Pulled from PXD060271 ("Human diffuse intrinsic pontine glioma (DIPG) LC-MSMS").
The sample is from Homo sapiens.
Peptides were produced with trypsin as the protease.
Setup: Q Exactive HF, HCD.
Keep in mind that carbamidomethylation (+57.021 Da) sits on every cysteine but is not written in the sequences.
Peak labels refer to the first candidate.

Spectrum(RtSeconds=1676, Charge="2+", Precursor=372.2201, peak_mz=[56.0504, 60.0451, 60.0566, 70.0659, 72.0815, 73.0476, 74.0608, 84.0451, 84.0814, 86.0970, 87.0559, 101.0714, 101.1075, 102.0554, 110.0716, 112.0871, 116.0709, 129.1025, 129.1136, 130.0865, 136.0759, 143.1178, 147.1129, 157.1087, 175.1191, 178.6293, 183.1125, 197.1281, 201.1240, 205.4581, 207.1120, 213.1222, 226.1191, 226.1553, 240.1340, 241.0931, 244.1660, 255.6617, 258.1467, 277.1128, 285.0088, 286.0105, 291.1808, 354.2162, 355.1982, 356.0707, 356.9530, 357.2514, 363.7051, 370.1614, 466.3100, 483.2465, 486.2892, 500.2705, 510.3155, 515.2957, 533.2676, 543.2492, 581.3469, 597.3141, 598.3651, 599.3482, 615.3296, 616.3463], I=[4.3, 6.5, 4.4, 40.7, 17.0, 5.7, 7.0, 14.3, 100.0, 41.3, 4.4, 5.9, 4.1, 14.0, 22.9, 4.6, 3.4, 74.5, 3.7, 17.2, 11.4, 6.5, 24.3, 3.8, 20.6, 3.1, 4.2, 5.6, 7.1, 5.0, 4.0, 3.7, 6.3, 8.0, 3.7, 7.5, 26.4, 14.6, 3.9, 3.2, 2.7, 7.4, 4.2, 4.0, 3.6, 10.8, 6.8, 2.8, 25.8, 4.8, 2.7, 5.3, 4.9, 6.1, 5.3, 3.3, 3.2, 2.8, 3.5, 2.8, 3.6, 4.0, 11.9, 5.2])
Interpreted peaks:
- 147.11: y1
- 244.17: y2
- 486.29: y4
- 258.15: b3
- 500.27: b5
- 597.31: b6
- 129.10: y1-H2O
- 130.09: y1-NH3
- 226.16: y2-H2O
- 355.20: y3-H2O
- 240.13: b3-H2O
- 74.06: a1
- 363.71: precursor-NH3^2
- 70.07: immonium P
- 72.08: immonium V
- 84.05: immonium E-H2O
- 84.08: immonium K-NH3
- 86.10: immonium L/I
- 101.11: immonium K
- 102.06: immonium E
Possible peptides:
* TGVLEPK [low, 55%]